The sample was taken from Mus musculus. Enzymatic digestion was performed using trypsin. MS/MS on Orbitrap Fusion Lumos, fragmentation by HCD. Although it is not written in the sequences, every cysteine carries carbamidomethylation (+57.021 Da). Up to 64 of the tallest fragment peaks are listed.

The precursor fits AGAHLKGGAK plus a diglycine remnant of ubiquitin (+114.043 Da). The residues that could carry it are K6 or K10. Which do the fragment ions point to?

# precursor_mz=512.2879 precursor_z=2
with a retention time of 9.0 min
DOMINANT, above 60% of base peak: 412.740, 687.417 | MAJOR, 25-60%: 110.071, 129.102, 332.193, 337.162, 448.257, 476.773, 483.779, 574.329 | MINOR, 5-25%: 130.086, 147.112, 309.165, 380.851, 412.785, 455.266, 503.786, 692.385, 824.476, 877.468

The modification is assigned to K6: AGAHLK[GG]GGAK. Ion evidence (y1 at 147.112 and b9 at 877.468) fits K6, not K10.

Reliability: high, 99%
Peak assignments: 110.071 is imm. H, 129.102 is y1-H2O, 130.086 is y1-NH3, 147.112 is y1, 309.165 is a4, 332.193 is y4, 337.162 is b4, 412.740 is y7++, 448.257 is y8++, 476.773 is y9++, 574.329 is y5, 687.417 is y6, 692.385 is b6, 824.476 is y7, 877.468 is b9